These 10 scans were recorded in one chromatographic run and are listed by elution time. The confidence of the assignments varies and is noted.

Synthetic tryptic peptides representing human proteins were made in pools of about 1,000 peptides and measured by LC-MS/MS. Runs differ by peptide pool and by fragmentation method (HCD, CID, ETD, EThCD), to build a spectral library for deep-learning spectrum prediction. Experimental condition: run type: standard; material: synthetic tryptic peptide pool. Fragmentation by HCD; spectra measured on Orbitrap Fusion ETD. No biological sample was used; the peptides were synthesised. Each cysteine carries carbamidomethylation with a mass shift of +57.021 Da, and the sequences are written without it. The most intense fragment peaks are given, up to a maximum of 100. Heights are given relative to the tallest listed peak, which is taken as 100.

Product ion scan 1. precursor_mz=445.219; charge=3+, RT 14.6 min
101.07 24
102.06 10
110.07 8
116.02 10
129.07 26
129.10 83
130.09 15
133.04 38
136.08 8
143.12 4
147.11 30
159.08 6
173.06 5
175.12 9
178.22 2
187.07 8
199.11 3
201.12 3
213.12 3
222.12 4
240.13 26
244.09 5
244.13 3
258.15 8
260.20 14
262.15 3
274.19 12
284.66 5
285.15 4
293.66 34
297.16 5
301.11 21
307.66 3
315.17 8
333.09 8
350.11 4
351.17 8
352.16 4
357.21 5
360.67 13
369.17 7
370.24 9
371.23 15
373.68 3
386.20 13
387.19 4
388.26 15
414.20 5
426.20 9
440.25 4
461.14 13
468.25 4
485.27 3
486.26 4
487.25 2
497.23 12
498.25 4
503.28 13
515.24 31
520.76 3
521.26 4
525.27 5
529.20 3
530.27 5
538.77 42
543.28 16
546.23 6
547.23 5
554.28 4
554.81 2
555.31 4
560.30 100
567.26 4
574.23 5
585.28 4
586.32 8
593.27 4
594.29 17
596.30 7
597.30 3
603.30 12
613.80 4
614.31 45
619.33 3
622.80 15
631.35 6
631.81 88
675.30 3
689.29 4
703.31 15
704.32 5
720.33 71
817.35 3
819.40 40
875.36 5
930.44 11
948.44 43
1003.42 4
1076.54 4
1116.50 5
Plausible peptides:
* AGEKEVCGDQIK | very strong
Peak identities:
  101.07 a2
  102.06 imm(E)
  129.07 b2
  129.10 y1-18
  130.09 y1-17
  133.04 imm(C(cam))
  147.11 y1
  159.08 int(GE-28)
  173.06 int(GD)
  187.07 int(GE)
  240.13 int(EK-18)
  244.09 int(DQ)
  258.15 int(EK)
  260.20 y2
  297.16 int(GEK-18)
  301.11 int(GDQ)
  307.66 b6^2
  315.17 int(GEK)
  333.09 int(CGD)
  352.16 y6-17^2
  357.21 int(KEV)
  360.67 y6^2
  369.17 b4-17
  370.24 y3-18
  371.23 y3-17
  386.20 b4
  387.19 int(EKE)
  388.26 y3
  414.20 int(GDQI)
  461.14 int(CGDQ)
  485.27 y4-18
  486.26 y4-17
  487.25 a5
  497.23 b5-18
  498.25 b5-18 13C
  503.28 y4
  515.24 b5
  530.27 y9-17^2
  538.77 y9^2
  543.28 y5-17
  560.30 y5
  586.32 a6
  596.30 b6-18
  597.30 b6-18 13C
  603.30 y10^2
  614.31 b6
  622.80 y11-18^2
  631.81 y11^2
  703.31 y6-17
  704.32 y6-17 13C
  720.33 y6
  819.40 y7
  930.44 y8-18
  948.44 y8
  1076.54 y9

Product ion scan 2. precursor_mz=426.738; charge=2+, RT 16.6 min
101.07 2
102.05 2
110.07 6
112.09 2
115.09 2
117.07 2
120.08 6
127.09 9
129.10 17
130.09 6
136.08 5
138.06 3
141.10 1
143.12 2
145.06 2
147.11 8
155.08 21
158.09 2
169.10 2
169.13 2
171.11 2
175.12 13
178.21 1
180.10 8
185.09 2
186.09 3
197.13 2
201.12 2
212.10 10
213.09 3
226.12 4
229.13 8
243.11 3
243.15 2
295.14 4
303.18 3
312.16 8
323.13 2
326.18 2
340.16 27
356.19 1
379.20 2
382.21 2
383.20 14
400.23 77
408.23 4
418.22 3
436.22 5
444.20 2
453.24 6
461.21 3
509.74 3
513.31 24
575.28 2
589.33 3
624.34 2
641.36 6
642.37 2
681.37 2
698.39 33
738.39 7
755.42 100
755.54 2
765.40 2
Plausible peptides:
* PGGQLPGAR | very strong
Peak identities:
  101.07 imm(Q)
  112.09 imm(R-17)
  127.09 a2
  155.08 b2
  158.09 y1-17
  175.12 y1
  186.09 int(GQ)
  212.10 b3
  226.12 int(PGA)
  229.13 y2-17
  243.11 int(GGQ)
  303.18 y3
  312.16 a4
  323.13 b4-17
  340.16 b4
  356.19 int(GGQL)
  382.21 y4-18
  383.20 y4-17
  400.23 y4
  418.22 prec-17^2
  436.22 b5-17
  453.24 b5
  513.31 y5
  624.34 y6-17
  681.37 y7-17
  698.39 y7
  738.39 y8-17
  755.42 y8

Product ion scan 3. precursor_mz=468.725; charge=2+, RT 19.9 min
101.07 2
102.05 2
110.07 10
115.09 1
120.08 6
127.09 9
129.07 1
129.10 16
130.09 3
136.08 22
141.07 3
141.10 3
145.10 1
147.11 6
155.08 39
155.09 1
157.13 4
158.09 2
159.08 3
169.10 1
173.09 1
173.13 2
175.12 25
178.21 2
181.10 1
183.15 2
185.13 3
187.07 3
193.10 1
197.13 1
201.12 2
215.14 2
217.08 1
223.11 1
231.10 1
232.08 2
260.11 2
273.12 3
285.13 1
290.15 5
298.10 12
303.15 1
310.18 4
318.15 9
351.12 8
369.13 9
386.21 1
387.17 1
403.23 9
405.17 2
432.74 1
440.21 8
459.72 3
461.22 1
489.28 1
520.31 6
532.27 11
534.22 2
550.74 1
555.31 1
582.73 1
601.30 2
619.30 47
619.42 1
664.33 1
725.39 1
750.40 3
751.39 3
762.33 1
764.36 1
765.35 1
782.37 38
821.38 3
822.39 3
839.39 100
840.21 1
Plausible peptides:
* PGYSEIDR | very strong
Peak identities:
  102.05 imm(E)
  127.09 a2
  136.08 imm(Y)
  155.08 b2
  158.09 y1-17
  175.12 y1
  217.08 int(SE)
  273.12 y2-17
  290.15 y2
  318.15 b3
  386.21 y3-17
  387.17 b4-18
  403.23 y3
  405.17 b4
  459.72 prec-18^2
  532.27 y4
  534.22 b5
  619.30 y5
  762.33 b7
  764.36 y6-18
  782.37 y6
  821.38 y7-18
  822.39 y7-18 13C
  839.39 y7

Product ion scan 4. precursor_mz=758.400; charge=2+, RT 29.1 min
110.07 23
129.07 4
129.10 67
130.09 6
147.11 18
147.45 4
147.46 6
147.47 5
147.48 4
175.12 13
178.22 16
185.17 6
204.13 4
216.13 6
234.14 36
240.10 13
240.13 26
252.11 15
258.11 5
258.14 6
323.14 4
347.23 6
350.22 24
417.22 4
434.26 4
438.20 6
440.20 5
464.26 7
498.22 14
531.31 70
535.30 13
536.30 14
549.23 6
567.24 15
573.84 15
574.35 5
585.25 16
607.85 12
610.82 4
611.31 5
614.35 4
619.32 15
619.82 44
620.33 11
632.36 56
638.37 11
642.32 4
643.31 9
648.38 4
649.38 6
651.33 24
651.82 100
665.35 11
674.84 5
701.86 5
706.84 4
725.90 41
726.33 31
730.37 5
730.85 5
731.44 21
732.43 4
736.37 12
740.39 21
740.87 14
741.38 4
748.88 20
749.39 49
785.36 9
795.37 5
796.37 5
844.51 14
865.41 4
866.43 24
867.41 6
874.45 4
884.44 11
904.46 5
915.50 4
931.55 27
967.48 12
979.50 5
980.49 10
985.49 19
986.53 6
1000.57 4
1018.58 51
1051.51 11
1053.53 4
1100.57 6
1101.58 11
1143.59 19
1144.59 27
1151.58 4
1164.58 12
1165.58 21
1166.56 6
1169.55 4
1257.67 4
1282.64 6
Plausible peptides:
* E[Dehydrated]EEKSSLVTPSISK | weak
* EE[Dehydrated]EKSSLVTPSISK | weak
* EEE[Dehydrated]KSSLVTPSISK | very weak
The peaks do not settle the modification site.
Peak identities under the best match:
  129.10 y1-18
  130.09 y1-17
  147.11 y1
  216.13 y2-18
  234.14 y2
  347.23 y3
  434.26 y4
  498.22 b4
  531.31 y5
  567.24 b5-18
  573.84 y11^2
  574.35 y11^2 13C
  585.25 b5
  614.35 y6-18
  632.36 y6
  638.37 y12^2
  731.44 y7
  732.43 y7 13C
  749.39 prec-18^2
  785.36 b7
  844.51 y8
  866.43 b8-18
  867.41 b8-17
  884.44 b8
  931.55 y9
  967.48 b9-18
  985.49 b9
  1000.57 y10-18
  1018.58 y10
  1169.55 b11
  1282.64 b12

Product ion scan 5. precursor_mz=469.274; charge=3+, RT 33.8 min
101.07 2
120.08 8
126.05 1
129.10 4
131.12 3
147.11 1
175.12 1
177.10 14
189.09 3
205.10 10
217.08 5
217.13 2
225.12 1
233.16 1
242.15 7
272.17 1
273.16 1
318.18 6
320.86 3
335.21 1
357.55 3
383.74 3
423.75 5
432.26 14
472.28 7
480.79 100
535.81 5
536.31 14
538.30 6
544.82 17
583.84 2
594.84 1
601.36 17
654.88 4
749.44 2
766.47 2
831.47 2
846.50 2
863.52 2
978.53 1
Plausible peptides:
* GFLQPPPLRQPR | very strong
Peak identities:
  101.07 imm(Q)
  120.08 imm(F)
  175.12 y1
  177.10 a2
  205.10 b2
  242.15 int(LQ)
  272.17 y2
  318.18 b3
  335.21 y5^2
  383.74 y6^2
  423.75 y7-17^2
  432.26 y7^2
  472.28 y8-17^2
  480.79 y8^2
  536.31 y9-17^2
  544.82 y9^2
  601.36 y10^2
  749.44 y6-17
  766.47 y6
  846.50 y7-17
  863.52 y7

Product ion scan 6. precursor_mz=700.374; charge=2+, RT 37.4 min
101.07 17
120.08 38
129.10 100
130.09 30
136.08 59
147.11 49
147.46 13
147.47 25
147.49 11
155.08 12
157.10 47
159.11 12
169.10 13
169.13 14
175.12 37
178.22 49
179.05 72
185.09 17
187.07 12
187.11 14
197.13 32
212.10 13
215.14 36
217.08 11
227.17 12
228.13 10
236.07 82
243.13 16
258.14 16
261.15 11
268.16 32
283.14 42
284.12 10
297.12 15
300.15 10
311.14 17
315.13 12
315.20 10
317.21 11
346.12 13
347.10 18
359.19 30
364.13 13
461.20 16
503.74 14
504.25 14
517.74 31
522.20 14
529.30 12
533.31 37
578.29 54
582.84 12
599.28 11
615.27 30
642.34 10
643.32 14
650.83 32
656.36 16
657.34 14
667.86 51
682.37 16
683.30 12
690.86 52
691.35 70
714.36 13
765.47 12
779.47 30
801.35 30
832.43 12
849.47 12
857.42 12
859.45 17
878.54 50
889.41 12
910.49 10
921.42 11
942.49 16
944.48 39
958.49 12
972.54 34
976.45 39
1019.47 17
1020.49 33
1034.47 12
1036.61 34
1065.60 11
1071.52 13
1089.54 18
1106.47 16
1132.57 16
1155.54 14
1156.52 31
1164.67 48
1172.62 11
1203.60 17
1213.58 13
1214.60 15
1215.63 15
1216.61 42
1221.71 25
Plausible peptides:
* VPADLRLISAQGC | very strong
Peak identities:
  101.07 imm(Q)
  169.13 a2
  179.05 y1
  197.13 b2
  236.07 y2
  268.16 b3
  284.12 int(PAD)
  300.15 int(ADL)
  346.12 y3-18
  347.10 y3-17
  364.13 y3
  522.20 y5
  582.84 b11^2
  650.83 y12^2
  691.35 prec-18^2
  765.47 b7
  878.54 b8
  1036.61 b10
  1132.57 y10
  1164.67 b11
  1203.60 y11
  1221.71 b12

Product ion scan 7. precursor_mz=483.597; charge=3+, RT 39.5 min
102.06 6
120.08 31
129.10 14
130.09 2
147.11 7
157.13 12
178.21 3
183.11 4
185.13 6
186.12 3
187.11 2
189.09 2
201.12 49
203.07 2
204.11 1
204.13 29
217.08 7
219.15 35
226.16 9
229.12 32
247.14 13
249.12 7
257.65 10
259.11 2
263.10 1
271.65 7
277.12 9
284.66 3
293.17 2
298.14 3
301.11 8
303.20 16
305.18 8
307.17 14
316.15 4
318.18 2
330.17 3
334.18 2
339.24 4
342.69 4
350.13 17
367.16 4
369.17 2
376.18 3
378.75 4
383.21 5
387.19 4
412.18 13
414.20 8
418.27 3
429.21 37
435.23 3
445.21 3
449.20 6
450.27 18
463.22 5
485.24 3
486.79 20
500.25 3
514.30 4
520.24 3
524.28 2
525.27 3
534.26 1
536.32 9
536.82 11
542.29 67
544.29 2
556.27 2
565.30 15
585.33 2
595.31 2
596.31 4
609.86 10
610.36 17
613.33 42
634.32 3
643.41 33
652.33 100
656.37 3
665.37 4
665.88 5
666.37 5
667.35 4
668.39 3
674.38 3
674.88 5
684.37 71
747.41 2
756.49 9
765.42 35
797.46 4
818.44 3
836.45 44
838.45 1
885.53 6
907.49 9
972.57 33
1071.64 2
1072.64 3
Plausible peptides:
* KN[Deamidated]GQLAAISDFVGK | very strong
Peak identities:
  120.08 imm(F)
  129.10 y1-18
  130.09 y1-17
  147.11 y1
  157.13 int(LA-28)
  183.11 int(IS-18)
  185.13 int(LA)
  186.12 y2-18
  187.11 y2-17
  201.12 int(IS)
  203.07 int(SD)
  204.13 y2
  219.15 int(FV-28)
  247.14 int(FV)
  263.10 int(DF)
  271.65 b5^2
  298.14 int(ISD-18)
  301.11 int(N[Deamidated]GQ)
  303.20 y3
  307.17 b6^2
  316.15 int(ISD)
  342.69 b7^2
  350.13 int(SDF)
  383.21 y7^2
  387.19 int(AISD)
  412.18 b4-17
  414.20 int(N[Deamidated]GQL)
  429.21 b4
  449.20 int(SDFV)
  450.27 y4
  463.22 int(ISDF)
  514.30 a5
  524.28 b5-18
  525.27 b5-17
  542.29 b5
  565.30 y5
  585.33 a6
  595.31 b6-18
  613.33 b6
  634.32 y6-18
  652.33 y6
  656.37 a7
  667.35 b7-17
  684.37 b7
  747.41 y7-18
  765.42 y7
  797.46 b8
  818.44 y8-18
  836.45 y8
  907.49 y9

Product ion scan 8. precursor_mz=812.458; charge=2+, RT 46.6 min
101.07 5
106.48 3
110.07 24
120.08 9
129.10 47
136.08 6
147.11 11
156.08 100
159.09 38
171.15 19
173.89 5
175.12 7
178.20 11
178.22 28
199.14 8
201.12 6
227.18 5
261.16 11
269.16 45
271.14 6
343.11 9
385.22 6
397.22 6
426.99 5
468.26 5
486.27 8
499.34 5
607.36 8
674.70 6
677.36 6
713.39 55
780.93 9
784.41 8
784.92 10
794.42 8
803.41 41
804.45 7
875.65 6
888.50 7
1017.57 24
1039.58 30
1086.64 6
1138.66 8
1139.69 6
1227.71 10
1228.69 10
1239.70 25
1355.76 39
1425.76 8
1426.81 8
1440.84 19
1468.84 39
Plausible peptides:
* VVWTVFREPIQLH | very strong
Peak identities:
  101.07 imm(Q)
  110.07 imm(H)
  120.08 imm(F)
  156.08 y1
  159.09 imm(W)
  171.15 a2
  199.14 b2
  201.12 int(TV)
  269.16 y2
  385.22 b3
  397.22 y3
  468.26 b4-18
  486.27 b4
  607.36 y5
  713.39 y11^2
  888.50 b7
  1017.57 b8
  1039.58 y8
  1138.66 y9
  1227.71 b10
  1228.69 b10 13C
  1239.70 y10
  1355.76 b11
  1425.76 y11
  1440.84 a12
  1468.84 b12

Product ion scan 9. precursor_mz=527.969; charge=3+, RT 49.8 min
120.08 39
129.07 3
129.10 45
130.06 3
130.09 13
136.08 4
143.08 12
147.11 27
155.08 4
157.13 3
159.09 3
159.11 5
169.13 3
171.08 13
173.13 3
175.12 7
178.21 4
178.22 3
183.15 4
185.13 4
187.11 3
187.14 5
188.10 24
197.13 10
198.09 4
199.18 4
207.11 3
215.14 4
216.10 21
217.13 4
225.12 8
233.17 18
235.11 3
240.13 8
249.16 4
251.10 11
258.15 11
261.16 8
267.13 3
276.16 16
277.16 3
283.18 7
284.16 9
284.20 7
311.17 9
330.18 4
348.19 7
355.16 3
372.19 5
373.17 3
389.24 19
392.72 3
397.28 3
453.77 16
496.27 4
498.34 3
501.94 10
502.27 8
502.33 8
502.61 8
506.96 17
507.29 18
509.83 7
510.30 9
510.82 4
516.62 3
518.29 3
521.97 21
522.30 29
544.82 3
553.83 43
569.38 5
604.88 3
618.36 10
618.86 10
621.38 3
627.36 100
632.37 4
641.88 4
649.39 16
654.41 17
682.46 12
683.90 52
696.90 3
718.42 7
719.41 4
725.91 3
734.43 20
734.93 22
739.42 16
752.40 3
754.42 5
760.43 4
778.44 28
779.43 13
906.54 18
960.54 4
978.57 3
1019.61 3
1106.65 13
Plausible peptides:
* NTLFSIKEFILEK | very strong
Peak identities:
  120.08 imm(F)
  129.10 y1-18
  130.09 y1-17
  147.11 y1
  187.14 int(TL-28)
  188.10 a2
  197.13 int(TL-18)
  198.09 b2-18
  207.11 int(FS-28)
  215.14 int(TL)
  216.10 b2
  233.17 int(LF-28)
  235.11 int(FS)
  258.15 y2-18
  261.16 int(LF)
  276.16 y2
  277.16 y2 13C
  311.17 b3-18
  330.18 int(LFS-18)
  348.19 int(LFS)
  389.24 y3
  453.77 y7^2
  502.33 y4
  510.30 y8^2
  518.29 int(IKEF)
  521.97 prec-18^3
  522.30 prec-18^3 13C
  544.82 y9-18^2
  553.83 y9^2
  618.36 y10-18^2
  618.86 y10-18^2 13C
  627.36 y10^2
  632.37 y5-17
  649.39 y5
  683.90 y11^2
  725.91 y12-17^2
  734.43 y12^2
  734.93 y12^2 13C
  760.43 y6-18
  778.44 y6
  779.43 y6 13C
  906.54 y7
  1019.61 y8
  1106.65 y9

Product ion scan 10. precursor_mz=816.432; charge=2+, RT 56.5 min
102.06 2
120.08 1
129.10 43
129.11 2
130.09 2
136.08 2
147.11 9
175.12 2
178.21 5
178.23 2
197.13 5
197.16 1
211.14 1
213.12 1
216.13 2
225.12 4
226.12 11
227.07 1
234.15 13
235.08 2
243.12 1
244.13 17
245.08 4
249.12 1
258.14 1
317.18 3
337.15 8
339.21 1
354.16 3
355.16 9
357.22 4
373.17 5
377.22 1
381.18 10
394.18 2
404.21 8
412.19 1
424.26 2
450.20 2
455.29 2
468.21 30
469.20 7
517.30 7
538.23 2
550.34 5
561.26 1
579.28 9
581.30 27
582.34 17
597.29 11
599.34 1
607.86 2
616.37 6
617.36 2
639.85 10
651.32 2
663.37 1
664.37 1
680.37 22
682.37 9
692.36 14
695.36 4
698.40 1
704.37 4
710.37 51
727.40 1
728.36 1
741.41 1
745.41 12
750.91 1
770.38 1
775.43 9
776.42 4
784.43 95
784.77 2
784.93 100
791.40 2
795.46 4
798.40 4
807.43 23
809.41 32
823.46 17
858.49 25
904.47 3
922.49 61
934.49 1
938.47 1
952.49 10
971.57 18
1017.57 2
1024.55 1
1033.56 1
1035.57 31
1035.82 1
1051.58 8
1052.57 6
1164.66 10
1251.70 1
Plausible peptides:
* E[Dehydrated]IEDKILEVLSM[Oxidation]SK | weak
* EIE[Dehydrated]DKILEVLSM[Oxidation]SK | very weak
The peaks do not settle the modification site.
Peak identities under the best match:
  102.06 imm(E)
  129.10 y1-18
  130.09 y1-17
  147.11 y1
  197.13 a2
  216.13 y2-18
  225.12 b2
  227.07 int(ED-18)
  234.15 y2
  235.08 int(SM[Oxidation])
  244.13 int(DK)
  245.08 int(ED)
  317.18 y3-64
  354.16 b3
  355.16 int(EDK-18)
  357.22 int(DKI)
  373.17 int(EDK)
  381.18 y3
  404.21 y4-64
  450.20 y4-18
  455.29 int(ILEV)
  468.21 y4
  517.30 y5-64
  550.34 y10-64^2
  579.28 b5-18
  581.30 y5
  582.34 y10^2
  597.29 b5
  607.86 y11-64^2
  616.37 y6-64
  639.85 y11^2
  680.37 y6
  682.37 a6
  692.36 b6-18
  695.36 y12-18^2
  704.37 y12^2
  710.37 b6
  745.41 y7-64
  784.43 prec-64^2
  784.93 prec-64^2 13C
  791.40 y7-18
  795.46 a7
  807.43 prec-18^2
  809.41 y7
  823.46 b7
  858.49 y8-64
  904.47 y8-18
  922.49 y8
  934.49 b8-18
  952.49 b8
  971.57 y9-64
  1017.57 y9-18
  1033.56 b9-18
  1035.57 y9
  1051.58 b9
  1052.57 b9 13C
  1164.66 b10